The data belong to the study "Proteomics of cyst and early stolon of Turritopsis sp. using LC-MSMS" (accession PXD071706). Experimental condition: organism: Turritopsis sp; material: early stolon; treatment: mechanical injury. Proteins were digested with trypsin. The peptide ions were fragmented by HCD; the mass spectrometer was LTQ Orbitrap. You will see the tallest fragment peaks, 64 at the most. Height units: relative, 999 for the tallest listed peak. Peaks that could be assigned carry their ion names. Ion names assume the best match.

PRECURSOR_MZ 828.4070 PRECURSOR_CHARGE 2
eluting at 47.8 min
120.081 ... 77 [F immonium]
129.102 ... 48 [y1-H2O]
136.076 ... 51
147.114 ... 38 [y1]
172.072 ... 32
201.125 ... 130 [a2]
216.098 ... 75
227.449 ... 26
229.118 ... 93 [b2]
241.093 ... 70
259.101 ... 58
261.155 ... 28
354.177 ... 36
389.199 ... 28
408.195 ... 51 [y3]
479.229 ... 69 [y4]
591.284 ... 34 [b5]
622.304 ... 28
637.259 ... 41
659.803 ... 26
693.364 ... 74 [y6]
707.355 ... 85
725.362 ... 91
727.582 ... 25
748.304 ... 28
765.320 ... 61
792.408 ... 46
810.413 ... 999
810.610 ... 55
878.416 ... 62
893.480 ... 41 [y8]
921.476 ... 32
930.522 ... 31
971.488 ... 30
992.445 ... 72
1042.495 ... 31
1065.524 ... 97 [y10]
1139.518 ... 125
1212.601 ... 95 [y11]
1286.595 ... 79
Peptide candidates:
* DLSQFGDTVTIAC[+57.0215]TK, 99%
Mods: carbamidomethylation on C13; Error: +7.4 ppm; Explained intensity: 26%; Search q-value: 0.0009; Stretches of unproven order: D1-L2, S3-Q4, G6-D7, T8-V9, T10-I11, C13-T14